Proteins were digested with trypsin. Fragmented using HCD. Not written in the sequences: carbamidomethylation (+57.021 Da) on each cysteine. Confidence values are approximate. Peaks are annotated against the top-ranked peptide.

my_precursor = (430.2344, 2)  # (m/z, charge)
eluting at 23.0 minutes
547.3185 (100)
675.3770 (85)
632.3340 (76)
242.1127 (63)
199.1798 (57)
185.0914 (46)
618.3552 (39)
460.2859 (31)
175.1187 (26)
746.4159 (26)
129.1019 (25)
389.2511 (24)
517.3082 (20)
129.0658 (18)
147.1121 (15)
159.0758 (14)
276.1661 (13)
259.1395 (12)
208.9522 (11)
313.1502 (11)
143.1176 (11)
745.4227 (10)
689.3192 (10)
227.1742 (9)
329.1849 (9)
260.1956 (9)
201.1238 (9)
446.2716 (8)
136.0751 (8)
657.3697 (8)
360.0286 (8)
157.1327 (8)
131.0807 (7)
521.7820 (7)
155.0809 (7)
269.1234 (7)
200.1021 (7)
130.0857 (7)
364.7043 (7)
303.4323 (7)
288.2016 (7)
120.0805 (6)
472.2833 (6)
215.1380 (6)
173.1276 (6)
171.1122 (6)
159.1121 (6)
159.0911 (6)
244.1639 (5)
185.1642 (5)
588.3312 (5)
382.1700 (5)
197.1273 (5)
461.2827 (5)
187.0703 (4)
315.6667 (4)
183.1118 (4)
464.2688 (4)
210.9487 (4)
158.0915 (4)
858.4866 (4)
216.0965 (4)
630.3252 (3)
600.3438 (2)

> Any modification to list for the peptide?
Yes, namely acetylation on the N-terminus.

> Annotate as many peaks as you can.
- 175.1187: y1
- 276.1661: y2
- 389.2511: y3
- 460.2859: y4
- 547.3185: y5
- 618.3552: y6
- 675.3770: y7
- 746.4159: y8
- 185.0914: b2
- 242.1127: b3
- 313.1502: b4
- 158.0915: y1-NH3
- 259.1395: y2-NH3
- 600.3438: y6-H2O
- 657.3697: y7-H2O
- 329.1849: y7-H2O++
- 364.7043: y8-H2O++
- 382.1700: b5-H2O
- 129.0658: int AG
- 131.0807: int AS-CO
- 159.0758: int AS
- 197.1273: int IT-H2O
- 200.1021: int AGA
- 215.1380: int IT
- 216.0965: int GAS

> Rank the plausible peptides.
(ac)-AAGASAITR
Conf.: 0.99

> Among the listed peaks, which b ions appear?
b2, b3 and b4.

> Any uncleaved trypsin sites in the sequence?
No, none.